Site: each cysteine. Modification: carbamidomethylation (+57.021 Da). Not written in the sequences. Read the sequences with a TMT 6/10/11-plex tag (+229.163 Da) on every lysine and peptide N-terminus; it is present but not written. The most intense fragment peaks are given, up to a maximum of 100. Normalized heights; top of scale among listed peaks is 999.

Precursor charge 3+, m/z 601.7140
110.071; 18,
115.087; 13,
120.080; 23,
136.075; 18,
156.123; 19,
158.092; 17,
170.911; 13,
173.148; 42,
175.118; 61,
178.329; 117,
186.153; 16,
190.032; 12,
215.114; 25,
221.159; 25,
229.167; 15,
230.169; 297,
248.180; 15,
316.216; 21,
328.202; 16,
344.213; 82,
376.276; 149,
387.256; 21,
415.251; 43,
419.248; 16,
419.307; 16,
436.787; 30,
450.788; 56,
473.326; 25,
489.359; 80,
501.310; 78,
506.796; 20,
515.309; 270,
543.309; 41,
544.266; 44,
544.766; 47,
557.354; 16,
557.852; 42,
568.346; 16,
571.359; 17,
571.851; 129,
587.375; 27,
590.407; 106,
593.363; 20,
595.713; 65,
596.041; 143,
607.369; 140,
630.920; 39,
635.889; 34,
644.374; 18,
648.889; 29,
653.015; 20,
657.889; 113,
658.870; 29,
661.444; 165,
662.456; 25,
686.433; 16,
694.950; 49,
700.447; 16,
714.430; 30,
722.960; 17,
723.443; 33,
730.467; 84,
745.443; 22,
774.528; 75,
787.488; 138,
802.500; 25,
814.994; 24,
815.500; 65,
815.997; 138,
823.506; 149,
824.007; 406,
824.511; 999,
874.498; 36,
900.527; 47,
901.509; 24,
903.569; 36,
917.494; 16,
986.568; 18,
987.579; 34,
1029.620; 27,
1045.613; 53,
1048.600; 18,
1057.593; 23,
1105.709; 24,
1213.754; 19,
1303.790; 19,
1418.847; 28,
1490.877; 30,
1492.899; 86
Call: NAQKEIATLK, probability 99%
Elemental formula: C72[13C]12H146N17[15N]3O22 | Monoisotopic mass: 1802.1234 Da | Error: -1.8 ppm | Intensity explained: 40% | Bond coverage: 9 of 9 | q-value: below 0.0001 | Precursor neutral mass: 1802.120 Da | Residues the ladder does not order: none
Labelled peaks:
* 230.169 = cleaved tag
* 515.309 = b5^2+
* 661.444 = y4
* 376.276 = y1
* 596.041 = p-17^3+
* 607.369 = b7^2+
* 571.851 = b6^2+
* 657.889 = b8^2+
* 590.407 = y3
* 730.467 = y9^2+
* 344.213 = b1
* 489.359 = y2
* 774.528 = y5
* 595.713 = p-18^3+
* 450.788 = b4^2+
* 694.950 = y8^2+
* 415.251 = b2
* 543.309 = b3
* 630.920 = y7^2+
* 903.569 = y6
* 714.430 = b9^2+
* 648.889 = b8-18^2+
* 1029.620 = b5
* 316.216 = a1
* 387.256 = a2
* 506.796 = b5-17^2+
* 686.433 = y8-17^2+

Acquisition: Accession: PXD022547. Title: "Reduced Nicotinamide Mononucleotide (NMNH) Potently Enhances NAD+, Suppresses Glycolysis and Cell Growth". The sample was obtained from Homo sapiens. Sample conditions: material: cultured cells. The enzyme used for digestion was trypsin. Fragmentation: HCD; instrument: Orbitrap Fusion Lumos.